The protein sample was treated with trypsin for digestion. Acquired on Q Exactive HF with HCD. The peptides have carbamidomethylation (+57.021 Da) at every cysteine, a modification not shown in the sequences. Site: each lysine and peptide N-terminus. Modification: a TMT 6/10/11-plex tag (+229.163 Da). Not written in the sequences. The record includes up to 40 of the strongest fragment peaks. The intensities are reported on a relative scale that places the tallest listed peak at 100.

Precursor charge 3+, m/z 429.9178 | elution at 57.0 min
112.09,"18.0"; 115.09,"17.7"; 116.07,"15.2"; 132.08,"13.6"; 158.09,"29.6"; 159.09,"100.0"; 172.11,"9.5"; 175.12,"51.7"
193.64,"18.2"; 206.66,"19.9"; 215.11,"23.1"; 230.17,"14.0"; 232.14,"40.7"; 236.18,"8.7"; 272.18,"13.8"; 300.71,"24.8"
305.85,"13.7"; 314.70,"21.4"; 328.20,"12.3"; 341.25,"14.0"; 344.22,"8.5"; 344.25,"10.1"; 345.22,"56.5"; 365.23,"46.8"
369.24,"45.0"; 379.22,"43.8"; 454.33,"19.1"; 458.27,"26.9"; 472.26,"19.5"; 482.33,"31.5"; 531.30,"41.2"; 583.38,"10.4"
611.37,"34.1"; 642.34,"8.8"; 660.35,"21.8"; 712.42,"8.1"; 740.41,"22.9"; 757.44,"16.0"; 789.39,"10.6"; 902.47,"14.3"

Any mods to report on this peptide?
No modification to report.

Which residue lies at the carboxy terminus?
Arginine [R].

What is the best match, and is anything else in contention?
1) RLEEWLGR | 99%

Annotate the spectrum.
Imm-R-NH3 (112.09), y1-NH3 (158.09), Imm-W (159.09), y1 (175.12), b1++ (193.64), y2-NH3 (215.11), whole tag (230.17), y2 (232.14), b3++ (314.70), y3-NH3 (328.20), y3 (345.22), b4++ (379.22), b5++ (472.26), b2-NH3 (482.33), y4 (531.30), b3-NH3 (611.37), y5-H2O (642.34), y5 (660.35), b4-NH3 (740.41), b4 (757.44), y6 (789.39), y7 (902.47)

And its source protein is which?
Methionine--tRNA ligase, cytoplasmic (MARS1, P56192), residues 460 to 467.